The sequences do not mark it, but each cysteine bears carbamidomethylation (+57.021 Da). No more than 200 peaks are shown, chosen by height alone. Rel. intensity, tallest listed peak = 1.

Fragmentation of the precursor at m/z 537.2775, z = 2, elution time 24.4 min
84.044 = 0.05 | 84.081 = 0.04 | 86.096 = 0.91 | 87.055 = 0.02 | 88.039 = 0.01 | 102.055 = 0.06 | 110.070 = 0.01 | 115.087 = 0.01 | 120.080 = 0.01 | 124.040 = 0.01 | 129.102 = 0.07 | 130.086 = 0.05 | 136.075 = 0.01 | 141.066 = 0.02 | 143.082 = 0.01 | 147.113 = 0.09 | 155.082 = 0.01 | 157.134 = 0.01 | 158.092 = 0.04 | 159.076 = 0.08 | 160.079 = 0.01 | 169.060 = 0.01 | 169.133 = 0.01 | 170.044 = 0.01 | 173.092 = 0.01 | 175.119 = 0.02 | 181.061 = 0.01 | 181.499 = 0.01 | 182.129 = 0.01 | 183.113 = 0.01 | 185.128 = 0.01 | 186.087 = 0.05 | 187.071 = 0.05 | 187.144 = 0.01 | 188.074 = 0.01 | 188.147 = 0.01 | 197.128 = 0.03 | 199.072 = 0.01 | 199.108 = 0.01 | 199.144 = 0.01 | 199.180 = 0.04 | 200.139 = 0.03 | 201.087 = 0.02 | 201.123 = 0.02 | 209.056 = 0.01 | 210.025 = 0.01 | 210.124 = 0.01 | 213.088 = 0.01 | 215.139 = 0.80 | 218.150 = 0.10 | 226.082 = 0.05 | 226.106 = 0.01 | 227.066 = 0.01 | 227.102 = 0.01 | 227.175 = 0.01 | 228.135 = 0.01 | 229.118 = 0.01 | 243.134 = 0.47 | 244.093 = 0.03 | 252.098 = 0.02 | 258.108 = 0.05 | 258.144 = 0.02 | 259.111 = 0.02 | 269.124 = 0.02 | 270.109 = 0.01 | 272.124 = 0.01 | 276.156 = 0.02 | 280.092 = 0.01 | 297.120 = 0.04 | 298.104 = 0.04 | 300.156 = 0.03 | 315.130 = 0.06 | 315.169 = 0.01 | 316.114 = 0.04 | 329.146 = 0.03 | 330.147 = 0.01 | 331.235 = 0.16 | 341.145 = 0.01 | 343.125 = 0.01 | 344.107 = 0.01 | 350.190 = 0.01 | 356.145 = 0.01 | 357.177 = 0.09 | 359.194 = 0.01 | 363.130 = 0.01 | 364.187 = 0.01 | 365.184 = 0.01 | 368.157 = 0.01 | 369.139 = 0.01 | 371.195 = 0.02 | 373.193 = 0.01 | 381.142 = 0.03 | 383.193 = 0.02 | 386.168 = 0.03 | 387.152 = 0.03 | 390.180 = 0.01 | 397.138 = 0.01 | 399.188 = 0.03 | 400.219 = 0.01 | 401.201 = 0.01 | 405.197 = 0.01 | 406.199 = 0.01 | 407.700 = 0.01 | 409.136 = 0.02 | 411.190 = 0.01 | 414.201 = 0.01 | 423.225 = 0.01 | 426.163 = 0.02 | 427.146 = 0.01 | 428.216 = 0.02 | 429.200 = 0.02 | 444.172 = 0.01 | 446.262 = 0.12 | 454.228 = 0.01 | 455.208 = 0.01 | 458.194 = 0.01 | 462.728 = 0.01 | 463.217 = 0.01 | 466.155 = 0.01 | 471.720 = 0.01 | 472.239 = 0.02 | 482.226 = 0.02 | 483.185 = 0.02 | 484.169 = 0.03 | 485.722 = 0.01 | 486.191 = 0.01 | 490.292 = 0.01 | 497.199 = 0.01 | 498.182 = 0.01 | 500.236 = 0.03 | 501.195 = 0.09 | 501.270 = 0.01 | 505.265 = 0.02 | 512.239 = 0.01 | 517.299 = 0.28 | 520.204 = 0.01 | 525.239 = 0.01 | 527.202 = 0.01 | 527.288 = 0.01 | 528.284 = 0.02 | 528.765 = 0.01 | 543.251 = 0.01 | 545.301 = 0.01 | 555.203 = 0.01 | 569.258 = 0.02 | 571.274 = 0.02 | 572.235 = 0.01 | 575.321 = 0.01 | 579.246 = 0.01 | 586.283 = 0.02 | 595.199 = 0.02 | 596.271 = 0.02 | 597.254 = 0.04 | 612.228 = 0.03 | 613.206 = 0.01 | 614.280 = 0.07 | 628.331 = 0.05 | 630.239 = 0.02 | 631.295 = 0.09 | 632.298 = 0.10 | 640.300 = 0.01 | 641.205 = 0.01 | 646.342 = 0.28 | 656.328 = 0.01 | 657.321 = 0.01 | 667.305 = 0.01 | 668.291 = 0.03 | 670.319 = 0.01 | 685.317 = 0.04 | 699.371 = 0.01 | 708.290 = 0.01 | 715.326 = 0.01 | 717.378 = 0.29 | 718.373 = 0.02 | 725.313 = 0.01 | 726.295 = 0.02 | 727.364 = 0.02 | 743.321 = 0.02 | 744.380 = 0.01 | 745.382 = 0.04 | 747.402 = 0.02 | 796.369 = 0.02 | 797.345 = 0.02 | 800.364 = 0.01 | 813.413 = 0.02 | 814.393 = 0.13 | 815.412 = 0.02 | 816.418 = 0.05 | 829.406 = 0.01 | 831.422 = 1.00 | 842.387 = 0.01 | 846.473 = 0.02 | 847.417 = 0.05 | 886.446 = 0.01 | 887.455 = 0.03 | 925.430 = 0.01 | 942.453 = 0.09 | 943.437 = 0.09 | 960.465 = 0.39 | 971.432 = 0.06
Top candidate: IENAEADLAK
Match probability: 99%
PTMs: none
Chemical formula: C45H76N12O18
Precursor error: +0.4 ppm
Bond coverage: 9 of 9
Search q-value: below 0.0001
Taxon: Pisum sativum
Residues the ladder does not order: none
Annotated peaks:
147.113 y1
218.150 y2
331.235 y3
446.262 y4
517.299 y5
646.342 y6
717.378 y7
359.194 y7 2+
831.422 y8
960.465 y9
243.134 b2
357.177 b3
428.216 b4
743.321 b7
129.102 y1-H2O
130.086 y1-NH3
200.139 y2-H2O
201.123 y2-NH3
628.331 y6-H2O
699.371 y7-H2O
350.190 y7-H2O 2+
813.413 y8-H2O
814.393 y8-NH3
407.700 y8-NH3 2+
942.453 y9-H2O
943.437 y9-NH3
411.190 b4-NH3
725.313 b7-H2O
726.295 b7-NH3
215.139 a2
400.219 a4
715.326 a7
528.765 precursor-NH3 2+
157.134 int LA-CO
158.092 int NA-CO
173.092 int AE-CO
185.128 int LA
186.087 int NA
201.087 int AE
226.082 int EN-H2O
229.118 int DL
244.093 int EN
272.124 int AEA
297.120 int ENA-H2O
298.104 int EAD-H2O
300.156 int ADL
315.130 int ENA
316.114 int EAD
371.195 int ADLA
386.168 int NAEA
387.152 int AEAD
429.200 int EADL
444.172 int ENAE
84.044 imm. E-H2O
84.081 imm. K-NH3
86.096 imm. L/I
87.055 imm. N
88.039 imm. D
102.055 imm. E
Further peaks fit a co-eluting peptide: DAAALPEEEK, 2+, precursor 536.76. Ions: b2 187.071, b3 258.108, y2 276.156, b4 329.146, y3 405.197, y5 631.295, y6 744.380, y7 815.412

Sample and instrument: The origin of the sample is Lathyrus oleraceus. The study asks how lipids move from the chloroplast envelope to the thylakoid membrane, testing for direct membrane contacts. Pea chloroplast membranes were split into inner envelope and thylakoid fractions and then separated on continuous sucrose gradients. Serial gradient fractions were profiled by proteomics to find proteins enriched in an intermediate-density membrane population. Sample conditions: material: chloroplast membrane fraction; extract: sucrose gradient membrane fraction, in-gel tryptic digest. Peptides were generated by digestion with trypsin. Data were collected on Orbitrap Eclipse.